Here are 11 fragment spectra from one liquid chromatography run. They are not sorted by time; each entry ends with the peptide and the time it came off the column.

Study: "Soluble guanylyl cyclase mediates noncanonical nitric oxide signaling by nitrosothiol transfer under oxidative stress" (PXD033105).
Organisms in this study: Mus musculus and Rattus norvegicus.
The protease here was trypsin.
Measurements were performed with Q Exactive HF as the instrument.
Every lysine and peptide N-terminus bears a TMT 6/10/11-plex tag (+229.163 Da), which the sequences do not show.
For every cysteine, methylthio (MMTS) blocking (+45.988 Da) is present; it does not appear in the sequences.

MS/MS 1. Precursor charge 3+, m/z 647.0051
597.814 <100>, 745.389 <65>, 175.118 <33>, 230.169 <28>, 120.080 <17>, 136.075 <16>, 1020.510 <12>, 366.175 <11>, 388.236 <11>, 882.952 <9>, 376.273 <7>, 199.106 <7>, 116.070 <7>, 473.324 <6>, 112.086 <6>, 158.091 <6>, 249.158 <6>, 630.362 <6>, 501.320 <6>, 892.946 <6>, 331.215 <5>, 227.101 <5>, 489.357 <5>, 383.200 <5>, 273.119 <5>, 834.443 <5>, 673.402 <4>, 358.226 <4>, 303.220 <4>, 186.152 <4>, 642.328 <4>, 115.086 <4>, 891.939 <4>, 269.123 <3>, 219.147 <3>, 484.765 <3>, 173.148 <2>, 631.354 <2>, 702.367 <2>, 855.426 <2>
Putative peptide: TGLEDPERYLFVDR - confident, 99%
What each peak is: y_1 (175.118); y_7^2+ (484.765); y_9^2+ (597.814); b_1 (331.215); b_2 (388.236); b_3 (501.320); b_4 (630.362); b_5 (745.389); b_10^2+ (702.367); b_13^2+ (882.952); y_1-NH3 (158.091); y_2-NH3 (273.119); y_5-H2O (631.354); a_1 (303.220); a_3 (473.324); internal PE-CO (199.106); internal PE (227.101); internal PER (383.200); Imm-R-NH3 (112.086); Imm-F (120.080); Imm-Y (136.075); whole tag (230.169)
Recorded at 164.2 min

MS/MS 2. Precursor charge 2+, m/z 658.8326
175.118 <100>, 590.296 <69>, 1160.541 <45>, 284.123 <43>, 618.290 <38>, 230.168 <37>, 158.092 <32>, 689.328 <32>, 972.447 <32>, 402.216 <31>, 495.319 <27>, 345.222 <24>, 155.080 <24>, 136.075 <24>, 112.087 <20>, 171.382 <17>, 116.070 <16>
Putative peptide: GDSEAPGEVAR - confident, 99%
What each peak is: y_1 (175.118); y_3 (345.222); b_2 (402.216); b_4 (618.290); b_5 (689.328); b_8 (972.447); y_1-NH3 (158.092); a_4 (590.296); internal PG (155.080); internal PGE (284.123); Imm-R-NH3 (112.087); whole tag (230.168)
Recorded at 57.5 min

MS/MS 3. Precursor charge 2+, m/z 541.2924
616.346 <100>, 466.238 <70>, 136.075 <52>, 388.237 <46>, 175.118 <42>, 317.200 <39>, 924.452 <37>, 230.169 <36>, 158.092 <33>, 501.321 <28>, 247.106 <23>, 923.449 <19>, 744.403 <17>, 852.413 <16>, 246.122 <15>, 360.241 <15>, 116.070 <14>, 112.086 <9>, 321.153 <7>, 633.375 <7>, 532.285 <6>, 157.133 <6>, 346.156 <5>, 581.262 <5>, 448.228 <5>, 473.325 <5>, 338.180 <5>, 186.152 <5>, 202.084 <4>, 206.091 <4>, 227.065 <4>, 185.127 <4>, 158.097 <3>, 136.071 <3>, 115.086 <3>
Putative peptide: SALDQYR - confident, 99%
What each peak is: y_1 (175.118); y_2 (338.180); y_3 (466.238); y_4 (581.262); b_1 (317.200); b_2 (388.237); b_3 (501.321); b_4 (616.346); b_5 (744.403); y_1-NH3 (158.092); y_2-NH3 (321.153); y_3-H2O (448.228); a_2 (360.241); a_3 (473.325); prec-H2O^2+ (532.285); internal AL-CO (157.133); internal AL (185.127); Imm-R-NH3 (112.086); Imm-Y (136.075); whole tag (230.169)
Recorded at 80.9 min

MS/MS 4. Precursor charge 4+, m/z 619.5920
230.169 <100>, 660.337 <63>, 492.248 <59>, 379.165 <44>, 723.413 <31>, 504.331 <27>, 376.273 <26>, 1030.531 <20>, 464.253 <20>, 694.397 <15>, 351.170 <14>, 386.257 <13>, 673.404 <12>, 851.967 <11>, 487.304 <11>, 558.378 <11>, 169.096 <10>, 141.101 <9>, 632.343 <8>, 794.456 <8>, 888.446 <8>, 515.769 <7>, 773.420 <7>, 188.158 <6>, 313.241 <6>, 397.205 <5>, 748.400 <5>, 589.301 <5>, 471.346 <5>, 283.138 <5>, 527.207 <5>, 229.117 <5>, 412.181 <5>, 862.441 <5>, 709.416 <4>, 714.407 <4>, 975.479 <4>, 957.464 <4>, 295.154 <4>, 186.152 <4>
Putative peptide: CIPALDSLKPANEDQK - confident, 99%
What each peak is: y_1 (376.273); y_2 (504.331); y_4 (748.400); y_5 (862.441); y_7 (1030.531); y_7^2+ (515.769); y_8^2+ (694.397); y_10^2+ (794.456); y_11^2+ (851.967); b_1 (379.165); b_2 (492.248); b_3 (589.301); b_4 (660.337); b_5 (773.420); b_6 (888.446); b_7 (975.479); b_9^2+ (723.413); y_2-NH3 (487.304); b_7-H2O (957.464); b_9-H2O^2+ (714.407); a_1 (351.170); a_2 (464.253); a_4 (632.343); internal PA-CO (141.101); internal PA (169.096); internal LD (229.117); internal PAN (283.138); internal PALD (397.205); internal PANE (412.181); internal LK (471.346); internal PANED (527.207); internal SLK (558.378); internal DSLK (673.404); whole tag (230.169)
Recorded at 164.6 min

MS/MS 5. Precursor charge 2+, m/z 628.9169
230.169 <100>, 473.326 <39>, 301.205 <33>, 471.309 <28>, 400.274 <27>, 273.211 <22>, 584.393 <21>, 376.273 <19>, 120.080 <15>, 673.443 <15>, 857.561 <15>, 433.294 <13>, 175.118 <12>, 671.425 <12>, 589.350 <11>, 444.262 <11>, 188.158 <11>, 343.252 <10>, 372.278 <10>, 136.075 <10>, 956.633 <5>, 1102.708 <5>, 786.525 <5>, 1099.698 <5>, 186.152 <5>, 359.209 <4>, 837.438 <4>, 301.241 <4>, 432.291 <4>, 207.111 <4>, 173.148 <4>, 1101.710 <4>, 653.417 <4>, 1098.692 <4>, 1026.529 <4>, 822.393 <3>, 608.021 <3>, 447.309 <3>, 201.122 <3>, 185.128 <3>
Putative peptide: AVAISLPK - confident, 99%
What each peak is: y_1 (376.273); y_2 (473.326); y_4 (673.443); y_5 (786.525); y_6 (857.561); y_7 (956.633); b_1 (301.205); b_2 (400.274); b_3 (471.309); b_4 (584.393); b_5 (671.425); b_5-H2O (653.417); a_1 (273.211); a_2 (372.278); internal AI (185.128); internal IS (201.122); whole tag (230.169)
Recorded at 142.9 min

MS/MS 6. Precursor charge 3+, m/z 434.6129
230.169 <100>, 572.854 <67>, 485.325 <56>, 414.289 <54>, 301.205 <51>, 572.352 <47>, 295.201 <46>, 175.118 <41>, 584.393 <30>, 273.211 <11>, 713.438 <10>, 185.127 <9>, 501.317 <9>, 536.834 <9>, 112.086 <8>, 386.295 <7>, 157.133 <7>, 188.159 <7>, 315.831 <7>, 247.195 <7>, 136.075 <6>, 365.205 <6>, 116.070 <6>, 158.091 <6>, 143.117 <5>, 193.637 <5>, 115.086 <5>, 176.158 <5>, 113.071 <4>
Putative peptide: ALAVEGKR - confident, 99%
What each peak is: y_1 (175.118); y_3^2+ (295.201); y_7^2+ (501.317); b_1 (301.205); b_2 (414.289); b_3 (485.325); b_4 (584.393); b_5 (713.438); y_1-NH3 (158.091); a_1 (273.211); a_2 (386.295); internal LA-CO (157.133); internal LA (185.127); Imm-R-NH3 (112.086); whole tag (230.169)
Recorded at 74.0 min

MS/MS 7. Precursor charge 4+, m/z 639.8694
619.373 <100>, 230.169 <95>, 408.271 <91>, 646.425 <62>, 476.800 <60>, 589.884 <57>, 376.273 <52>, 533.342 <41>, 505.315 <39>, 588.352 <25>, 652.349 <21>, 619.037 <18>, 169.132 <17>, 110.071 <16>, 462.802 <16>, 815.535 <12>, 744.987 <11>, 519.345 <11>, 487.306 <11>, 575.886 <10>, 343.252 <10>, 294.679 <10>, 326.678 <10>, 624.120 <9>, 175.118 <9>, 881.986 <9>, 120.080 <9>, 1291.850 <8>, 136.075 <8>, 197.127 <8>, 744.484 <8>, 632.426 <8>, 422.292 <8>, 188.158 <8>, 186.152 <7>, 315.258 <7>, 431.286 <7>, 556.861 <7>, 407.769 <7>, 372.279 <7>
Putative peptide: LKDHLLIPVSNSEM(ox)EK - confident, 99%
What each peak is: y_1 (376.273); y_2 (505.315); y_3 (652.349); y_3^2+ (326.678); b_1 (343.252); b_3 (815.535); b_3^2+ (408.271); b_4^2+ (476.800); b_5^2+ (533.342); b_6^2+ (589.884); b_7 (1291.850); b_7^2+ (646.425); b_7^3+ (431.286); b_9^2+ (744.484); y_2-H2O (487.306); y_3-CH4SO (588.352); y_3-CH4SO^2+ (294.679); a_1 (315.258); internal PV-CO (169.132); internal PV (197.127); Imm-H (110.071); whole tag (230.169); b_9^2+ isotope (744.987)
Recorded at 130.8 min

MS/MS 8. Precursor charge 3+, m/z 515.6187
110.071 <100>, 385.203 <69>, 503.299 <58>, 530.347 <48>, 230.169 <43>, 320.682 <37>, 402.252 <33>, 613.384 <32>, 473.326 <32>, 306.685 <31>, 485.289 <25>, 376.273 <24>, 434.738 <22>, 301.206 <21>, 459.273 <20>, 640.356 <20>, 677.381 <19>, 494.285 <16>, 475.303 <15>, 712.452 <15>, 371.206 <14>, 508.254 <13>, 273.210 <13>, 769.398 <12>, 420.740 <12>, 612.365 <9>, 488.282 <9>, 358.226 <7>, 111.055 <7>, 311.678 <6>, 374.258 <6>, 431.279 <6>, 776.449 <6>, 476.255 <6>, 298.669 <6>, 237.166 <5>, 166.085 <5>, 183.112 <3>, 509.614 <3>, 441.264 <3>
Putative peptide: ATTHEVM(ox)GPK - confident, 99%
What each peak is: y_1 (376.273); y_2 (473.326); y_2^2+ (237.166); y_3 (530.347); y_4 (677.381); y_5 (776.449); b_1 (301.206); b_2 (402.252); b_3 (503.299); b_4 (640.356); b_4^2+ (320.682); b_5 (769.398); b_5^2+ (385.203); b_6^2+ (434.738); b_7^2+ (508.254); y_4-CH4SO (613.384); y_5-CH4SO (712.452); b_3-H2O (485.289); b_4-H2O^2+ (311.678); a_1 (273.210); a_2 (374.258); a_3 (475.303); a_4 (612.365); prec-CH4SO^3+ (494.285); prec-H2O^3+ (509.614); Imm-H (110.071); whole tag (230.169)
Recorded at 54.1 min

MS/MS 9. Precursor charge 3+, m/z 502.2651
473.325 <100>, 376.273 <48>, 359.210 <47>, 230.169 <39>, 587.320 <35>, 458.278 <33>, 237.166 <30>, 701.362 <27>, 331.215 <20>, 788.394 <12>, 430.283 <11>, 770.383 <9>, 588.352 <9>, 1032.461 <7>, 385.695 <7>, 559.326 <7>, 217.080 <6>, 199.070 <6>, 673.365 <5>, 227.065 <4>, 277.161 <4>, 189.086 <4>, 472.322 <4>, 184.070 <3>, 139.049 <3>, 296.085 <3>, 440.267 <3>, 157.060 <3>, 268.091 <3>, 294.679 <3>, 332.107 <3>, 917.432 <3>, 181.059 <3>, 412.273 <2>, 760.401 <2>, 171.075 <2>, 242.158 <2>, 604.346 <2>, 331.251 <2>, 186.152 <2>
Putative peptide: EVENSEDPK - confident, 99%
What each peak is: y_1 (376.273); y_2 (473.325); y_2^2+ (237.166); y_3 (588.352); y_3^2+ (294.679); b_1 (359.210); b_2 (458.278); b_3 (587.320); b_4 (701.362); b_5 (788.394); b_6 (917.432); b_7 (1032.461); b_2-H2O (440.267); b_5-H2O (770.383); a_1 (331.215); a_2 (430.283); a_3 (559.326); a_4 (673.365); a_5 (760.401); internal SE-CO (189.086); internal SE-H2O (199.070); internal SE (217.080); internal SED (332.107); whole tag (230.169)
Recorded at 71.9 min

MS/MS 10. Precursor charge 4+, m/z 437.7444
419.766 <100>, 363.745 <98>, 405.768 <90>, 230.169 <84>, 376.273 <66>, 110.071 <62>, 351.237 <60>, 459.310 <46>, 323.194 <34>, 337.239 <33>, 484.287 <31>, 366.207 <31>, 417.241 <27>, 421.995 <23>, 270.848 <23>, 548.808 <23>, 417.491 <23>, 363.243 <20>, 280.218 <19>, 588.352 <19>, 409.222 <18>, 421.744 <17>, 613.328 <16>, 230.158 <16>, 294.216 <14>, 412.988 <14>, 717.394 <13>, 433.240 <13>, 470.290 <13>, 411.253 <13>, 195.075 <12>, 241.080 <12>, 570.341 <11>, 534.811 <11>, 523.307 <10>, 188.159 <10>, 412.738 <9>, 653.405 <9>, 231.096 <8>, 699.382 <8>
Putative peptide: KNHEEEM(ox)K - confident, 99%
What each peak is: y_1 (376.273); y_2 (523.307); b_1^2+ (294.216); b_2^2+ (351.237); b_3^2+ (419.766); b_4^2+ (484.287); b_4^3+ (323.194); b_5^2+ (548.808); b_5^3+ (366.207); b_6^2+ (613.328); b_6^3+ (409.222); y_2-CH4SO (459.310); y_3-CH4SO (588.352); y_4-CH4SO (717.394); b_3-NH3^2+ (411.253); prec-CH4SO^4+ (421.744); prec-H2O^4+ (433.240); Imm-H (110.071); whole tag (230.169); prec-CH4SO^4+ isotope (421.995)
Recorded at 35.6 min

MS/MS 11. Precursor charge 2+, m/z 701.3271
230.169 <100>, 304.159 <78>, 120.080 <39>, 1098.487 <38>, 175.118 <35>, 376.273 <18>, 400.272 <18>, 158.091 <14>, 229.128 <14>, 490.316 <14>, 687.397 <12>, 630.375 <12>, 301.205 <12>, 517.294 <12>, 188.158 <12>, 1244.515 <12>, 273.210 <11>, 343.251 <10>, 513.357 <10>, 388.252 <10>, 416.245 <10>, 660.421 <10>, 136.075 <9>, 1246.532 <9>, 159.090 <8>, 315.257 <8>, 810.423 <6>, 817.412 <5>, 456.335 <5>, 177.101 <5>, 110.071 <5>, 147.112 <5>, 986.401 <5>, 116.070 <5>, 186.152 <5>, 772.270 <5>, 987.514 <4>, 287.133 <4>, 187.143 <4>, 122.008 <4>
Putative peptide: WTLGFCDER - confident, 99%
What each peak is: y_1 (175.118); y_2 (304.159); y_6 (772.270); y_8 (986.401); b_1 (416.245); b_2 (517.294); b_3 (630.375); b_4 (687.397); b_7 (1098.487); y_1-NH3 (158.091); y_2-NH3 (287.133); a_1 (388.252); Imm-F (120.080); Imm-W (159.090); whole tag (230.169)
Recorded at 169.1 min